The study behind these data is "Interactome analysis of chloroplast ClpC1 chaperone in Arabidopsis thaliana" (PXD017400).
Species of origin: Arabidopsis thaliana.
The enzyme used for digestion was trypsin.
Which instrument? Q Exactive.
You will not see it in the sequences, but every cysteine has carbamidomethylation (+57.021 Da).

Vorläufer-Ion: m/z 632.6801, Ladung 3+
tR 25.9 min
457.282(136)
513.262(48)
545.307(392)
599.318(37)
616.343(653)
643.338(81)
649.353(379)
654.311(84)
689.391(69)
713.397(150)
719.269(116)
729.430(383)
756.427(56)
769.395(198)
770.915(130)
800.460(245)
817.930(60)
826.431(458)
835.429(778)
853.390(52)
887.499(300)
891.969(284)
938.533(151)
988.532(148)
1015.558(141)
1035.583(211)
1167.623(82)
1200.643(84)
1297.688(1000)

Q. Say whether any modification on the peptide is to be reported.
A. No modifications to list.

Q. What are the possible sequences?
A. LLEDKPGQQSAIAGLEAR, 99%

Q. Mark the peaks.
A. y5 545.307, y6 616.343, y7 729.430, y8 800.460, y9 887.499, y10 1015.558, y12 1200.643, y13 1297.688, y13^2+ 649.353, y14^2+ 713.397, y15^2+ 770.915, y16^2+ 835.429, y17^2+ 891.969, b11 1167.623, y6-NH3 599.318, y16-H2O^2+ 826.431

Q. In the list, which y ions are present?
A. y5, y6, y7, y8, y9, y10, y12, y13, y14, y15, y16 and y17.